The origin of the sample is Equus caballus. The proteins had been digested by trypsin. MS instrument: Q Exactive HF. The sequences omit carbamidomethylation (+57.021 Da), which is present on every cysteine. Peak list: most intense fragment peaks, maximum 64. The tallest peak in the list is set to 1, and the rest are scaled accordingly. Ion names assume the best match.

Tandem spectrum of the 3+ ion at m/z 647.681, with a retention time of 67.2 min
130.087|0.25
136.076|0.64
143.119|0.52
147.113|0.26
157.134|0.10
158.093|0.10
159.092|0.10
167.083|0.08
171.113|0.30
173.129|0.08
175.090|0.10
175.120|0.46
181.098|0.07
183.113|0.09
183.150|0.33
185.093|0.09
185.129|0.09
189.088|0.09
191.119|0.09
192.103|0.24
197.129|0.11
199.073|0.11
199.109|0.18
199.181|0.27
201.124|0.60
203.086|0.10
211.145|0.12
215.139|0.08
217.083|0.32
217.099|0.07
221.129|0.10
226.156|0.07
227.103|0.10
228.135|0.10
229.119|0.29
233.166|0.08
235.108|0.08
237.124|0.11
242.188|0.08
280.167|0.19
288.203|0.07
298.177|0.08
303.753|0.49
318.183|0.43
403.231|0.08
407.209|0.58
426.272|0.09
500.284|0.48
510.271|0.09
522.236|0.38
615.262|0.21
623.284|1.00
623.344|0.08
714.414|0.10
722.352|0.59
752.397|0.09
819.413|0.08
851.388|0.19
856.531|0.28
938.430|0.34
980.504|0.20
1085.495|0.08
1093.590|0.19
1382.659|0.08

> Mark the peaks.
y1	175.120
y3	407.209
y4	522.236
y5	623.284
y6	722.352
y7	851.388
y8	938.430
y9	1085.495
y12	1382.659
b2	171.113
b3	318.183
b8	856.531
y1-NH3	158.093
a2	143.119
internal PTV-H2O	280.167
internal PTV	298.177
internal KPTV	426.272

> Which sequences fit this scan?
GLFIKPTVFSEVTDTMR
Certainty: 99%

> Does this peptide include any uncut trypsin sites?
There are none.

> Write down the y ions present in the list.
y1, y3, y4, y5, y6, y7, y8, y9 and y12.

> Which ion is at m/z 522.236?
mz=522.236; ion=y4; description=the last 4 residues (DTMR), charge 1+